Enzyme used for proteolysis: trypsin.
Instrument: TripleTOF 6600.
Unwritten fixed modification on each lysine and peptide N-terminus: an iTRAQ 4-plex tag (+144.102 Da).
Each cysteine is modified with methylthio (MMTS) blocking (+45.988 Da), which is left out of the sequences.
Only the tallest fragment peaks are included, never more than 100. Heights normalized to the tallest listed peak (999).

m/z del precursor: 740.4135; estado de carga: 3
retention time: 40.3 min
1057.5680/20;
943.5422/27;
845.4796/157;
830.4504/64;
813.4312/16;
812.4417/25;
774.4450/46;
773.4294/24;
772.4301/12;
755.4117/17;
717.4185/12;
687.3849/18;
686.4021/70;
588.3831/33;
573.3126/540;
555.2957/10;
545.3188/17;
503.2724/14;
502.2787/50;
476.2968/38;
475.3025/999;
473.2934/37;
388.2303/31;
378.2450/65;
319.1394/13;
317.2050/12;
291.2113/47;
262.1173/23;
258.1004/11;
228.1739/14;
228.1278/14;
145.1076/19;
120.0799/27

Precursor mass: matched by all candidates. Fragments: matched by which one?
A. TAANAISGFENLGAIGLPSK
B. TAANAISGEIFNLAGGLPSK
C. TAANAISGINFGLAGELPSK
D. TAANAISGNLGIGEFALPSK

The answer is TAANAISGINFGLAGELPSK, option C.

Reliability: very high
Ion assignments: 291.2113: y1; 378.2450: y2; 475.3025: y3; 588.3831: y4; 717.4185: y5; 774.4450: y6; 845.4796: y7; 388.2303: b3; 502.2787: b4; 573.3126: b5; 686.4021: b6; 773.4294: b7; 830.4504: b8; 943.5422: b9; 1057.5680: b10; 555.2957: b5-H2O; 755.4117: b7-H2O; 812.4417: b8-H2O; 813.4312: b8-NH3; 545.3188: a5; 262.1173: int NF; 319.1394: int NFG; 120.0799: Imm-F; 145.1076: cleaved tag